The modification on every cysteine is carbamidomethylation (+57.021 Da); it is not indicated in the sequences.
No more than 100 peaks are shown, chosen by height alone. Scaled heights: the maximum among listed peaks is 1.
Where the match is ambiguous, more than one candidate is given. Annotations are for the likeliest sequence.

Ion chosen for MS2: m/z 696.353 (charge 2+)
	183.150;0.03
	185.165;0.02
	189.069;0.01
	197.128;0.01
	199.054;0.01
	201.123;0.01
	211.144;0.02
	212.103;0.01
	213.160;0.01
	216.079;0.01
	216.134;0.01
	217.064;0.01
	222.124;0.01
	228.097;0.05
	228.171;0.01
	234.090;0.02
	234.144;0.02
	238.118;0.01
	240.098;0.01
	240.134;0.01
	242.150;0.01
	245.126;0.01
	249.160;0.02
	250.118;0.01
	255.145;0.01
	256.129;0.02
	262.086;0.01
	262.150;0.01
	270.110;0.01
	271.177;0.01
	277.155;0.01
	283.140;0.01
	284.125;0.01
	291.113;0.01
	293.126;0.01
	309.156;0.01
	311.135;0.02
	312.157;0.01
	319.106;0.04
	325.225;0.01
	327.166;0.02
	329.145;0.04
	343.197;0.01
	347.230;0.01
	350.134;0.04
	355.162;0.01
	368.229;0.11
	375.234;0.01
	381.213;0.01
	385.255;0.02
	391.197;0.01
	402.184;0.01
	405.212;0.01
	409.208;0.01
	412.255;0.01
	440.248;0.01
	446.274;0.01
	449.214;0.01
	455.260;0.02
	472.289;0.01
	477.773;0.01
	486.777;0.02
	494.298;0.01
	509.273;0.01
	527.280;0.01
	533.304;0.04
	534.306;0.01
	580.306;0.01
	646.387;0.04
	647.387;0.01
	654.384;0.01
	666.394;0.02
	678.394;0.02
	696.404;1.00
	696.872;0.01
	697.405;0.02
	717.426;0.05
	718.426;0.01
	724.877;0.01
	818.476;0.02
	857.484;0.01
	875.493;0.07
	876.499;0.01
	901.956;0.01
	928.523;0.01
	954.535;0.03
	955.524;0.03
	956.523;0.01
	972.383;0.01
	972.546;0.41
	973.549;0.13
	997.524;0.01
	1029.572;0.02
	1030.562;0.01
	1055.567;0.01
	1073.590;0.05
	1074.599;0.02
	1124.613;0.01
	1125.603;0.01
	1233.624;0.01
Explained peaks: y2 = 262.15, y3 = 375.23, y4 = 446.27, y5 = 533.30, y6 = 646.39, y7 = 717.43, y8 = 818.48, y9 = 875.49, y10 = 972.55, y10 2+ = 486.78, y11 = 1073.59, y12 = 1233.62, b3 = 319.11, y2-NH3 = 245.13, y9-H2O = 857.48, y10-H2O = 954.54, y10-NH3 = 955.52, y10-H2O 2+ = 477.77, a3 = 291.11, int. LS = 201.12, int. CT-CO = 234.09, int. TPG-H2O = 238.12, int. TPG = 256.13, int. CT = 262.09, int. PGTA = 327.17, int. GTAL = 343.20, int. PGTAL = 440.25, int. PGTALS = 527.28, y5 iso1 = 534.31, y6 iso1 = 647.39, y7 iso1 = 718.43, y9 iso1 = 876.50, y10-NH3 iso1 = 956.52, y10 iso1 = 973.55, y11 iso1 = 1074.60
Assignment: SACTPGTALSALSR, probability 99%
Share of listed intensity explained: 39%
Bonds covered: 11 of 13
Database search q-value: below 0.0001
Taxon: Leishmania mexicana
Precursor neutral mass: 1390.691 Da
Order not shown by the fragments: S1-A2, S13-R14

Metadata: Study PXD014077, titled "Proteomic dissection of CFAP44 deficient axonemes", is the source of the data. The sample derives from Leishmania mexicana MHOM/GT/2001/U1103. Experimental condition: strain: MHOM/GT/2001/U1103 Cas9 T7; material: flagellar skeletons (axonemes) of promastigotes; genotype: parental (Cas9 T7); extract: detergent- and salt-insoluble flagellar skeleton fraction. The proteins were cleaved with trypsin. Instrument: Q Exactive, HCD.